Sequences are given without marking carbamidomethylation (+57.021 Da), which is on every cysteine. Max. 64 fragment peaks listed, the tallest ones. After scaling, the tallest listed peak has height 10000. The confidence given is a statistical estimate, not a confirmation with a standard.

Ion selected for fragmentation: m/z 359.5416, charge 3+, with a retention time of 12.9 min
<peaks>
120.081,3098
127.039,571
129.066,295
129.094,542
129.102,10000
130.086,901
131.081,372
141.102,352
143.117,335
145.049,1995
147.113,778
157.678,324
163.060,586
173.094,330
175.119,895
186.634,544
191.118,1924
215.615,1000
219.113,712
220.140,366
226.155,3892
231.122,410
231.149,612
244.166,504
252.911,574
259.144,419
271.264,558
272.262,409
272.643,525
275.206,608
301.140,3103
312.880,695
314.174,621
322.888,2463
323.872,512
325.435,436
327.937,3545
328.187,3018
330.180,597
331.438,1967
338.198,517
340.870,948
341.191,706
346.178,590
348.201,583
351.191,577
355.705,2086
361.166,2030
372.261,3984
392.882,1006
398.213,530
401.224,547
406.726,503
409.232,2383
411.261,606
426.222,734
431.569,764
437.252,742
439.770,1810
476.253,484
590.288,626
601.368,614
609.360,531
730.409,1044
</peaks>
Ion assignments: 147.113 y1+, 275.206 y2+, 372.261 y3+, 186.634 y3++, 601.368 y5+, 730.409 y6+, 401.224 y7++, 476.253 b4+, 129.102 y1-H2O+, 130.086 y1-NH3+, 259.144 b2-NH3+, 330.180 b3-NH3+, 120.081 imm F
Candidate sequences:
#1 KFAETQPKK 0.99
PTMs: none | Formula: C49H81N13O14 | Precursor error: +0.3 ppm | Intensity explained: 31% | Bonds covered: 6 of 8 | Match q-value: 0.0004 | Protein match: Elongation factor 1-gamma (EEF1G, P26641) | Stretches of unproven order: K1-F2, T5-Q6

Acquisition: Organism: Homo sapiens. Sample details: strain: MDA-MB-231; material: cell lysate; treatment: IMP-1088 (NMT inhibitor); dose: 100 nM; time: 24 h; medium: low-glucose DMEM with 10% FBS; extract: no SrtA control, biotin peptide enrichment. Digest: trypsin. Fragmentation was carried out by HCD, with Q Exactive as the instrument.